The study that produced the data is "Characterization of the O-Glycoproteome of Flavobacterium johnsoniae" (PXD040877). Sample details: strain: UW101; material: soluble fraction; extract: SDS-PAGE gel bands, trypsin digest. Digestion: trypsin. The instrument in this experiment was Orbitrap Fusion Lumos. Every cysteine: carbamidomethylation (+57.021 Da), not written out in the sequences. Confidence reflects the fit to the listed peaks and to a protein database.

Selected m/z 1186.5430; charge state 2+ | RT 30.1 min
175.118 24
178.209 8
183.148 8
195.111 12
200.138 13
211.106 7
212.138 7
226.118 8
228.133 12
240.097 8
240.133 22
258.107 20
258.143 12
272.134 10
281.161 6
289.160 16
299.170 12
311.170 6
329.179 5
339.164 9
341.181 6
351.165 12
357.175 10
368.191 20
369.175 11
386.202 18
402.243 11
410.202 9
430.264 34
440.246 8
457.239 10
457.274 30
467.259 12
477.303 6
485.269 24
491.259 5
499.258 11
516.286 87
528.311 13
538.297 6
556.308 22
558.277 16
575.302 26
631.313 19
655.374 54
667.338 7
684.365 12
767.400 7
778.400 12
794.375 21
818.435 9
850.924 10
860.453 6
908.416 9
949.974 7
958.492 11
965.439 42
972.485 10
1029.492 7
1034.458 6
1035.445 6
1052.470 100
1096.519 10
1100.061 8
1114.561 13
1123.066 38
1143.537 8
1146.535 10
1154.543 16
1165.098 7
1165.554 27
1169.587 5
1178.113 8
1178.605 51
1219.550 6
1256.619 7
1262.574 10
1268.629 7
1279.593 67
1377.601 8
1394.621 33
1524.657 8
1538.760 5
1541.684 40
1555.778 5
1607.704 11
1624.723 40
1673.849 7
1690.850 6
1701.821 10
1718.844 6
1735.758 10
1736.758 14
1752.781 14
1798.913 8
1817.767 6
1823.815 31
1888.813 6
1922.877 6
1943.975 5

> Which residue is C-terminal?
R, arginine.

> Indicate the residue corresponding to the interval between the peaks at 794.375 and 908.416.
The spacing comes out at 114.041. That corresponds to asparagine (N), residue mass 114.043.

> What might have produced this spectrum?
KEQVAQM(+15.99)FDNISGNYDNLNR
Estimated probability: 98%

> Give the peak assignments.
175.12 y1
200.14 internal QV-CO
228.13 internal QV
240.10 internal EQ-H2O
240.13 b2-H2O
258.11 internal EQ
258.14 b2
272.13 y2-NH3
289.16 y2
299.17 internal QVA
339.16 internal EQV-H2O
357.18 internal EQV
368.19 b3-H2O
369.18 b3-NH3
386.20 b3
402.24 y3
457.27 a4
467.26 b4-H2O
485.27 b4
499.26 y4-NH3
516.29 y4
528.31 a5
538.30 b5-H2O
556.31 b5
631.31 y5
667.34 b6-NH3
684.37 b6
767.40 b7-CH4SO
794.38 y6
908.42 y7
965.44 y8
1029.49 b9-CH4SO
1034.46 y9-H2O
1035.45 y9-NH3
1052.47 y9
1143.54 b10-CH4SO
1154.54 precursor-CH4SO++
1165.55 y10
1256.62 b11-CH4SO
1262.57 y11-NH3
1279.59 y11
1377.60 y12-NH3
1394.62 y12
1524.66 y13-NH3
1541.68 y13
1624.72 y14-CH4SO
1752.78 y15-CH4SO
1823.82 y16-CH4SO
1922.88 y17-CH4SO

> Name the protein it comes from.
Demethylmenaquinone methyltransferase (menG, A5FJX1), residues 16 to 35.

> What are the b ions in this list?
b2, b3, b4, b5 and b6.